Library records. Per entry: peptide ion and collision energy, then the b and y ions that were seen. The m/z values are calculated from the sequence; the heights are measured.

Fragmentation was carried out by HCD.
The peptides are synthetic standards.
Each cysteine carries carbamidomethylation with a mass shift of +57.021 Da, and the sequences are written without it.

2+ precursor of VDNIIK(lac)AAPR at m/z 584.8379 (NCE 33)
'727.446': 100 "y6"
'614.362': 63 "y5"
'329.146': 39 "b3"
'414.246': 34 "y4"
'954.573': 20 "y8"
'215.103': 20 "b2"
'272.172': 19 "y2"
'840.530': 18 "y7"
'1069.600': 15 "y9"
'343.209': 14 "y3"
'175.119': 13 "y1"
'442.230': 9 "b4"
'364.227': 6 "y6++"
'755.430': 2 "b6"
'307.685': 1 "y5++"
'555.314': 1 "b5"

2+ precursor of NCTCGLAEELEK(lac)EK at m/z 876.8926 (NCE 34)
'1047.520': 100 "y8"
'1217.626': 65 "y10"
'976.483': 52 "y7"
'476.271': 51 "y3"
'718.398': 33 "y5"
'847.441': 33 "y6"
'605.314': 31 "y4"
'1160.604': 21 "y9"
'147.113': 17 "y1"
'276.155': 13 "y2"
'376.129': 13 "b3"
'275.081': 8 "b2"
'689.332': 5 "y11++"
'536.159': 5 "b4"

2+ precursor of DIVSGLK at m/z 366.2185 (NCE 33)
'503.319': 100 "y5"
'404.250': 84 "y4"
'147.113': 52 "y1"
'317.218': 35 "y3"
'229.118': 21 "b2"
'260.197': 19 "y2"
'616.403': 1 "y6"
'328.187': 1 "b3"

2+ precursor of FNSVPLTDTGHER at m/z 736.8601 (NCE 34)
'1025.501': 100 "y9"
'262.119': 23 "b2"
'349.151': 19 "b3"
'599.290': 15 "y5"
'815.364': 11 "y7"
'513.254': 9 "y9++"
'175.119': 7 "y1"
'928.448': 5 "y8"
'1211.601': 5 "y11"
'714.317': 4 "y6"
'1124.569': 3 "y10"
'304.162': 2 "y2"
'498.242': 1 "y4"
'408.186': 1 "y7++"

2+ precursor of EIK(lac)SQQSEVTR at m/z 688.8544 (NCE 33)
'934.459': 100 "y8"
'1134.575': 31 "y9"
'847.427': 27 "y7"
'719.368': 27 "y6"
'591.310': 25 "y5"
'276.167': 11 "y2"
'375.235': 9 "y3"
'443.250': 7 "b3"
'504.278': 6 "y4"
'175.119': 6 "y1"
'567.791': 6 "y9++"
'243.134': 3 "b2"
'530.282': 1 "b4"
'424.217': 1 "y7++"
'624.333': 1 "y10++"
'786.399': 1 "b6"
'658.341': 1 "b5"
'873.431': 1 "b7"
'1247.659': 1 "y10"
'467.733': 1 "y8++"
'551.275': 1 "b9++"
'1002.474': 1 "b8"
'360.188': 1 "y6++"

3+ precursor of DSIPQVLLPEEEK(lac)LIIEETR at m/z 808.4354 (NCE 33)
'760.420': 100 "y6"
'647.336': 88 "y5"
'873.504': 69 "y7"
'534.252': 64 "y4"
'1557.801': 42 "y12"
'276.167': 33 "y2"
'405.209': 23 "y3"
'779.404': 20 "y12++"
'1073.620': 20 "y8"
'175.119': 18 "y1"
'1202.663': 16 "y9"
'1331.705': 14 "y10"
'640.330': 9 "b6"
'1460.748': 7 "y11"
'753.414': 7 "b7"
'203.066': 6 "b2"
'835.946': 5 "y13++"
'866.498': 5 "b8"
'1670.885': 5 "y13"

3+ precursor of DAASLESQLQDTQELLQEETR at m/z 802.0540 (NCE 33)
'775.394': 100 "y6"
'662.310': 88 "y5"
'187.071': 64 "b2"
'1017.521': 59 "y8"
'258.108': 53 "b3"
'888.479': 48 "y7"
'534.252': 44 "y4"
'175.119': 40 "y1"
'345.140': 37 "b4"
'276.167': 31 "y2"
'1145.580': 27 "y9"
'1361.654': 25 "y11"
'405.209': 22 "y3"
'458.225': 20 "b5"
'587.267': 19 "b6"
'1489.713': 18 "y12"
'915.442': 17 "b9"
'1246.627': 12 "y10"
'674.299': 8 "b7"

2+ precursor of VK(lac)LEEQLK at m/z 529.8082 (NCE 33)
'759.425': 100 "y6"
'300.192': 33 "b2"
'646.341': 32 "y5"
'959.541': 31 "y7"
'147.113': 15 "y1"
'517.298': 15 "y4"
'480.274': 13 "y7++"
'260.197': 11 "y2"
'388.255': 6 "y3"
'413.276': 5 "b3"
'799.420': 2 "b6"
'542.318': 2 "b4"
'671.361': 1 "b5"
'912.504': 1 "b7"
'400.213': 1 "b6++"
'336.184': 1 "b5++"
'380.216': 1 "y6++"

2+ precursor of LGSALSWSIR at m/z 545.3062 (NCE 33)
'648.346': 100 "y5"
'976.521': 62 "y9"
'761.430': 58 "y6"
'919.500': 42 "y8"
'171.113': 42 "b2"
'561.314': 26 "y4"
'832.468': 24 "y7"
'175.119': 18 "y1"
'375.235': 13 "y3"
'258.145': 13 "b3"
'329.182': 10 "b4"
'288.203': 4 "y2"
'381.219': 2 "y6++"
'529.298': 1 "b6"

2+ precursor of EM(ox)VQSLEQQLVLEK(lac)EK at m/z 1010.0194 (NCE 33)
'718.398': 100 "y5"
'476.271': 77 "y3"
'277.085': 69 "b2"
'605.314': 59 "y4"
'1315.710': 52 "y10"
'1515.826': 46 "y12"
'817.467': 43 "y6"
'930.551': 38 "y7"
'1428.794': 32 "y11"
'1186.668': 29 "y9"
'376.154': 27 "b3"
'1058.609': 23 "y8"
'147.113': 21 "y1"
'276.155': 16 "y2"

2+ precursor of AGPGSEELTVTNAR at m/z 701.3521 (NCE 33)
'661.363': 100 "y6"
'637.323': 89 "y12++"
'903.489': 87 "y8"
'774.447': 84 "y7"
'1176.585': 72 "y11"
'1032.532': 68 "y9"
'1119.564': 62 "y10"
'461.247': 47 "y4"
'560.315': 38 "y5"
'175.119': 18 "y1"
'360.199': 13 "y3"
'665.833': 11 "y13++"
'283.140': 10 "b4"
'1273.638': 6 "y12"
'246.156': 5 "y2"
'226.119': 5 "b3"
'370.172': 5 "b5"
'129.066': 5 "b2"
'628.257': 5 "b7"
'499.215': 3 "b6"
'741.341': 3 "b8"
'1042.505': 1 "b11"
'842.389': 1 "b9"

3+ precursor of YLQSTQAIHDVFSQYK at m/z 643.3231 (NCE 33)
'1023.489': 100 "y8"
'310.176': 71 "y2"
'886.430': 58 "y7"
'147.113': 41 "y1"
'277.155': 40 "b2"
'512.248': 38 "y8++"
'762.378': 36 "y13++"
'771.404': 35 "y6"
'672.335': 34 "y5"
'1136.573': 33 "y9"
'1207.611': 31 "y10"
'525.267': 30 "y4"
'826.407': 23 "y14++"
'718.862': 20 "y12++"
'604.309': 11 "y10++"
'809.897': 11 "b14++"
'438.235': 10 "y3"
'568.790': 8 "y9++"
'882.949': 8 "y15++"
'668.338': 7 "y11++"
'1436.717': 6 "y12"
'721.352': 5 "b6"
'1335.669': 5 "y11"
'1523.749': 4 "y13"
'386.205': 2 "y6++"

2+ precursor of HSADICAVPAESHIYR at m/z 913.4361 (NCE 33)
'972.490': 100 "y8"
'1302.626': 41 "y11"
'225.098': 34 "b2"
'411.162': 31 "b4"
'1601.774': 24 "y14"
'1071.558': 19 "y9"
'1415.710': 18 "y12"
'1142.595': 17 "y10"
'854.383': 15 "b8"
'1530.737': 15 "y13"
'524.246': 14 "b5"
'1688.806': 13 "y15"
'755.314': 12 "b7"
'675.357': 10 "y5"
'175.119': 10 "y1"
'826.380': 8 "b15++"
'684.277': 7 "b6"
'338.182': 6 "y2"
'296.135': 4 "b3"

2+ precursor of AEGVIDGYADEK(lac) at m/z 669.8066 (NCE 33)
'219.134': 100 "y1"
'642.309': 48 "b7"
'201.087': 46 "b2"
'357.177': 36 "b4"
'470.261': 35 "b5"
'585.288': 32 "b6"
'991.437': 31 "b10"
'258.108': 31 "b3"